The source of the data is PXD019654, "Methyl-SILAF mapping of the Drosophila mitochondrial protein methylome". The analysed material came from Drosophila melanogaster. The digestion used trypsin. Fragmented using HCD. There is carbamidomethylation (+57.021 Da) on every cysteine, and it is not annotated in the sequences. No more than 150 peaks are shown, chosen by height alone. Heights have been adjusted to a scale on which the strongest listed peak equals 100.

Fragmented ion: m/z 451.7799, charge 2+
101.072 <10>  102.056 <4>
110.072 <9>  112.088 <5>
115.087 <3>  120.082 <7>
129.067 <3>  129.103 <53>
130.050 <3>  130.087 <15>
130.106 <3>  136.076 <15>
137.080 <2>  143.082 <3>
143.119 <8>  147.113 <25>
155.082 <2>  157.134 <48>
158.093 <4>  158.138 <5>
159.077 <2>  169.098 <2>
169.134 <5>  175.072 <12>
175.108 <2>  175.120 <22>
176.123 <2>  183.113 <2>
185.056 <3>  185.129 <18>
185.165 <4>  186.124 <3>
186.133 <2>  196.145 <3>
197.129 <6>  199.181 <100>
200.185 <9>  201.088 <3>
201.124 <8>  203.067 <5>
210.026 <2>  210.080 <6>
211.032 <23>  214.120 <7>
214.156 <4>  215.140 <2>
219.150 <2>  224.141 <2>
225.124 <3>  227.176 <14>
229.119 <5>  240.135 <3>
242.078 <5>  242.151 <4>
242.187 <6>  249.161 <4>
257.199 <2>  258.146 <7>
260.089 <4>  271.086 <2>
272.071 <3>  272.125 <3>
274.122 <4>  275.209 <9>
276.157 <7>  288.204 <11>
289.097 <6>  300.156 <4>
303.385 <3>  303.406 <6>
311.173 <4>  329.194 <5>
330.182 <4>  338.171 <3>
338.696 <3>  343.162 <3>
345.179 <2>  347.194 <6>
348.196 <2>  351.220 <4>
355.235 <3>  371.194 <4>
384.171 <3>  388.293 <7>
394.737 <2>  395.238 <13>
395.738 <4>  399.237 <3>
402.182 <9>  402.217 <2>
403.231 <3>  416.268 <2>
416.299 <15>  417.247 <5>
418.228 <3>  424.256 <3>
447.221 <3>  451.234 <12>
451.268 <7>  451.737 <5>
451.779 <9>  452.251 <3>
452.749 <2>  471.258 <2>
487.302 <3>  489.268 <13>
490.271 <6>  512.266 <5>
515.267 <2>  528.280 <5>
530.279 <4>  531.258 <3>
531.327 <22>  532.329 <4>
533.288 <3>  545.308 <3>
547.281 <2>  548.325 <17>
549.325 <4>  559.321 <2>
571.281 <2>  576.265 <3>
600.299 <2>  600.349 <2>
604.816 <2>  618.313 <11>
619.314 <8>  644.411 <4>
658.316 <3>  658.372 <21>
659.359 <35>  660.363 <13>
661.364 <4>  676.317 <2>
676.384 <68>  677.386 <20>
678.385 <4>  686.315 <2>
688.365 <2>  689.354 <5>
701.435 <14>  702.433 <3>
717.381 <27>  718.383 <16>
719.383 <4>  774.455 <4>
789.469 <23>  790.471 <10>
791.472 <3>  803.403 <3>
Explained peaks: 147.113: y1+ | 275.209: y2+ | 388.293: y3+ | 548.325: y4+ | 676.384: y5+ | 338.696: y5++ | 789.469: y6+ | 395.238: y6++ | 227.176: b2+ | 355.235: b3+ | 515.267: b4+ | 129.103: y1-H2O+ | 130.087: y1-NH3+ | 257.199: y2-H2O+ | 659.359: y5-NH3+ | 330.182: y5-NH3++ | 199.181: a2+ | 451.779: precursor++ | 402.182: IQC internal | 402.217: CLK internal | 530.279: QCLK internal | 101.072: Imm-Q | 130.106: y1-H2O+ isotope | 200.185: a2+ isotope | 395.738: y6++ isotope | 549.325: y4+ isotope | 660.363: y5-NH3+ isotope | 661.364: y5-NH3+ 2nd isotope | 677.386: y5+ isotope | 678.385: y5+ 2nd isotope | 790.471: y6+ isotope | 791.472: y6+ 2nd isotope
Ranked matches: {"LIQCLKK": 0.99}
Mass error: +3.7 ppm
Bonds covered: 6 of 6
Protein: Lon protease homolog, mitochondrial (Lon, Q7KUT2)
Position in protein: 614-620
Taxon: Drosophila melanogaster
Neutral mass: 901.545 Da
Stretches of unproven order: none